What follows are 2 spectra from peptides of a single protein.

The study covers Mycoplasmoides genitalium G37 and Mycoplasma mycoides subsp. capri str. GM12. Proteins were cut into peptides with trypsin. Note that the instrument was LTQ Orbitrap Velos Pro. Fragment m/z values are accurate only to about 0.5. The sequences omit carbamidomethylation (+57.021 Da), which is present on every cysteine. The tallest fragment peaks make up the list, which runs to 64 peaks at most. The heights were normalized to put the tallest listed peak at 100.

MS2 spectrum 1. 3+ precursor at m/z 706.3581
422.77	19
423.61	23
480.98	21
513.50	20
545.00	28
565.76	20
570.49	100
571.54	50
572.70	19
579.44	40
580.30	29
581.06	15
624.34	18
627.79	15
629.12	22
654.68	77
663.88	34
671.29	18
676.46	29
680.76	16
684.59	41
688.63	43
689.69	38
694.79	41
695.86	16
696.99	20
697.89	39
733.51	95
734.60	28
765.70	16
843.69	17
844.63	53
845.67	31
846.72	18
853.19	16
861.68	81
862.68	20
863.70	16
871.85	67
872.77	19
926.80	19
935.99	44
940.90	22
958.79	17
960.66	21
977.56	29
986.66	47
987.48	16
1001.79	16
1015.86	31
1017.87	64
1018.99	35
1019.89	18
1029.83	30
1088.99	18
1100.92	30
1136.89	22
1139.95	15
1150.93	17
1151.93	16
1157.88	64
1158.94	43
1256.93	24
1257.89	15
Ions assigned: 513.50 [y4] | 570.49 [y5 +G] | 733.51 [y6 +Y] | 861.68 [y7 +Q] | 960.66 [y8 +V] | 480.98 [y8++] | 1017.87 [y9 +G] | 1088.99 [y10 +A] | 545.00 [y10++] | 680.76 [y13++ +LSA] | 958.79 [b8] | 1029.83 [b9 +A] | 1100.92 [b10 +A] | 1157.88 [b11 +G] | 579.44 [b11++] | 1256.93 [b12 +V] | 629.12 [b12++] | 765.70 [b14-H2O++] | 926.80 [b17-H2O++] | 843.69 [y7-H2O or a7] | 871.85 [b16++ or b7] | 571.54 [y5 iso1] | 734.60 [y6 iso1] | 862.68 [y7 iso1] | 1018.99 [y9 iso1] | 1158.94 [b11 iso1] | 1257.89 [b12 iso1]
Candidate: EITREELSAAGVQYGHQTK (confidence 99%)

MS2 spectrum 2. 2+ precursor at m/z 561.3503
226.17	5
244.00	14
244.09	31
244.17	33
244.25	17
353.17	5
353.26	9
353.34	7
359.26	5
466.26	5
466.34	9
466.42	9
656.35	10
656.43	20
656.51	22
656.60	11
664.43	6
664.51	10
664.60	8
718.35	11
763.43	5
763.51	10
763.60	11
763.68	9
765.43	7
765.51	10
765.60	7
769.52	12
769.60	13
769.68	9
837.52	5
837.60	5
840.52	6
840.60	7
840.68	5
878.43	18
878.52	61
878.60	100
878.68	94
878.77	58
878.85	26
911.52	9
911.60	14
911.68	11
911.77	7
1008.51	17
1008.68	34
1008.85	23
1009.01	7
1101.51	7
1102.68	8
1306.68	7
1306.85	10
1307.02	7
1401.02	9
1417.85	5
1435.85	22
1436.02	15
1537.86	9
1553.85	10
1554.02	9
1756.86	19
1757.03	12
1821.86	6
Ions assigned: 244.17 [y2 +PK] | 359.26 [y3 +D] | 656.51 [y6 +VVV] | 769.60 [y7 +I] | 840.60 [y8 +A] | 911.60 [y9 +A] | 1008.68 [y10 +P] | 353.26 [b4] | 466.34 [b5 +I] | 664.51 [b7 +VV] | 763.60 [b8 +V] | 878.60 [b9 +D] | 226.17 [y2-H2O]
Candidate: LPAAIVVVDPK (confidence 99%)

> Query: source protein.
Small ribosomal subunit protein uS2 (rpsB, A0AAE2JTD0, Mycoplasma mycoides).

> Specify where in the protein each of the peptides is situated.
EITREELSAAGVQYGHQTK (4-22), LPAAIVVVDPK (158-168).

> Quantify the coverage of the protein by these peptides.
The peptides include 30 of the 292 residues of the protein (10%).